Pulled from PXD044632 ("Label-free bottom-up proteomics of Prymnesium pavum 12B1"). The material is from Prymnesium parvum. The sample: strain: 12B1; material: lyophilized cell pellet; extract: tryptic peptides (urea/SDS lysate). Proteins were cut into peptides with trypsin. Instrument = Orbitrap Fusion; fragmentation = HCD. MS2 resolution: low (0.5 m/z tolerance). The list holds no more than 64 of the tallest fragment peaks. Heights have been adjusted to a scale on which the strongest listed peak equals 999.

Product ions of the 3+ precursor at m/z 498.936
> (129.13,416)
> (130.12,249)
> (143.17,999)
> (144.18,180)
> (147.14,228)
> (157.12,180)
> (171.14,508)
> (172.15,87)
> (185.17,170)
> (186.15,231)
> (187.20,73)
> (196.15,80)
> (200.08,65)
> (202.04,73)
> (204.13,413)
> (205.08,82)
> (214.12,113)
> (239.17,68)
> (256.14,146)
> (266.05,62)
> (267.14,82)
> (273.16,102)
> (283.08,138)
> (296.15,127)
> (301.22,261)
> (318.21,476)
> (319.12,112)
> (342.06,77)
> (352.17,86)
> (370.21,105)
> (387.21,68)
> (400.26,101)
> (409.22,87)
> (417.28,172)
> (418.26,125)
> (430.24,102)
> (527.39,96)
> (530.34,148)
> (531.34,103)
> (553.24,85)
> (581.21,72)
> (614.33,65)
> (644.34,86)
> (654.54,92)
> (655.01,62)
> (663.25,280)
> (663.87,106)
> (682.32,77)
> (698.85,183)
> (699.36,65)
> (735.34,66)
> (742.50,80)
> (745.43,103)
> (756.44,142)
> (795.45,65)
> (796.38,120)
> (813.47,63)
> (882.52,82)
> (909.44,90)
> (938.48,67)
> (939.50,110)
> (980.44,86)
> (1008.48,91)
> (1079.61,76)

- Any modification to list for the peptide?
  No reportable modification.

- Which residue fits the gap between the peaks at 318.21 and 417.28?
  A residue mass of 99.07, that of valine (V), matches the observed gap of 99.07.

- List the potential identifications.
  VAGGSNAGHTIIVNGK, 0.99

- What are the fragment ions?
  147.14 = y1, 204.13 = y2, 318.21 = y3, 417.28 = y4, 530.34 = y5, 938.48 = y9, 698.85 = y15++, 171.14 = b2, 614.33 = b8, 129.13 = y1-H2O, 186.15 = y2-H2O, 301.22 = y3-NH3, 400.26 = y4-NH3, 267.14 = b4-H2O, 143.17 = a2, 200.08 = a3